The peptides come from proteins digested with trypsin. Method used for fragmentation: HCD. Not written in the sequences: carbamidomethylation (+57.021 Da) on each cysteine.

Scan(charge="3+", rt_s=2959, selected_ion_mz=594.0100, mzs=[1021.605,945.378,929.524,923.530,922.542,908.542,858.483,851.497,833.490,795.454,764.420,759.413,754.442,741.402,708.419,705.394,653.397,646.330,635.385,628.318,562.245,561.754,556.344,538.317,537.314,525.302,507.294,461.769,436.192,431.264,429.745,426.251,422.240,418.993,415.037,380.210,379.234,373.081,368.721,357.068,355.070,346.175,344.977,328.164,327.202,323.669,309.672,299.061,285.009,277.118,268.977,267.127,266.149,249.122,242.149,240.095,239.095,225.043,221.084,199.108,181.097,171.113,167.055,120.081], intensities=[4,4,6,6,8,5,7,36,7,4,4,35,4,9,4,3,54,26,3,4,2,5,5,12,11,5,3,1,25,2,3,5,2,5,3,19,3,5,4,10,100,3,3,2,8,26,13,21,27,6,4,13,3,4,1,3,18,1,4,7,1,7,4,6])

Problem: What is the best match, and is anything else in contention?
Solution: HSPNPLLVAPTPPALQK
Conf.: very strong, 99%

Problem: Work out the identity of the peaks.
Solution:
* 171.113 = int. VA
* 181.097 = int. PT-H2O
* 199.108 = int. PT
* 242.149 = int. LQ
* 266.149 = int. PPA
* 267.127 = b5(2+)
* 323.669 = b6(2+)
* 327.202 = y6(2+)
* 368.721 = y7-H2O(2+)
* 379.234 = int. PPAL
* 380.210 = b7(2+)
* 422.240 = int. PNPL
* 426.251 = y8(2+)
* 429.745 = b8(2+)
* 436.192 = b4
* 461.769 = y9(2+)
* 507.294 = int. PPALQ
* 556.344 = y5
* 628.318 = b6-H2O
* 646.330 = b6
* 653.397 = y6
* 741.402 = b7-H2O
* 754.442 = y7
* 759.413 = b7
* 833.490 = y8-H2O
* 851.497 = y8
* 858.483 = b8
* 922.542 = y9
* 929.524 = b9
* 1021.605 = y10

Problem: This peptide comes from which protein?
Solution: Histone-lysine N-methyltransferase, H3 lysine-79 specific (DOT1L, Q8TEK3), residues 470 to 486.

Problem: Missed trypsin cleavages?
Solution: The peptide contains none.

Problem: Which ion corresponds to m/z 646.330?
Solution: mz=646.330; ion=b6; description=the first 6 residues (HSPNPL), charge 1+